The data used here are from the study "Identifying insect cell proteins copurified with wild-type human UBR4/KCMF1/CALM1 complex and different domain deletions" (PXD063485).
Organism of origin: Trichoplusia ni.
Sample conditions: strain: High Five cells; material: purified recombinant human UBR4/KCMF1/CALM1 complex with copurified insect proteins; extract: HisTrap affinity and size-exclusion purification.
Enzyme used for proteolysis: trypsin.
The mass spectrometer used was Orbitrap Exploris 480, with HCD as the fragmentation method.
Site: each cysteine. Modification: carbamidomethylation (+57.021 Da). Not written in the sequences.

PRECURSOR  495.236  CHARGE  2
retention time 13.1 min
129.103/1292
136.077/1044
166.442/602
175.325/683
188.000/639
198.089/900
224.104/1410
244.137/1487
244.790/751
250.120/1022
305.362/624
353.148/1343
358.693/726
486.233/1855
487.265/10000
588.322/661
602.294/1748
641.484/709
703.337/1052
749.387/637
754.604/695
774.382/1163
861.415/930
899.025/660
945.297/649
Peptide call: QSATDPASGR
Reliability: firm
Modified residues: none
Chemical formula: C38H64N14O17
Theoretical neutral mass: 988.4574 Da
Matched intensity: 57%
Backbone bonds with an ion: 5 of 9
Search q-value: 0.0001
Source protein: DNA replication licensing factor MCM4 (LOC113503128, A0A7E5WIZ7)
Protein's organism: Trichoplusia ni
Ions assigned:
129.103/1292 [unknown]
136.077/1044 [unknown]
166.442/602 [unknown]
175.325/683 [unknown]
188.000/639 [unknown]
198.089/900 [b2-H2O]
224.104/1410 [unknown]
244.137/1487 [y5^2]
244.790/751 [unknown]
250.120/1022 [unknown]
305.362/624 [unknown]
353.148/1343 [unknown]
358.693/726 [unknown]
486.233/1855 [precursor-H2O^2]
487.265/10000 [y5]
588.322/661 [unknown]
602.294/1748 [y6]
641.484/709 [unknown]
703.337/1052 [y7]
749.387/637 [unknown]
754.604/695 [unknown]
774.382/1163 [y8]
861.415/930 [y9]
899.025/660 [unknown]
945.297/649 [unknown]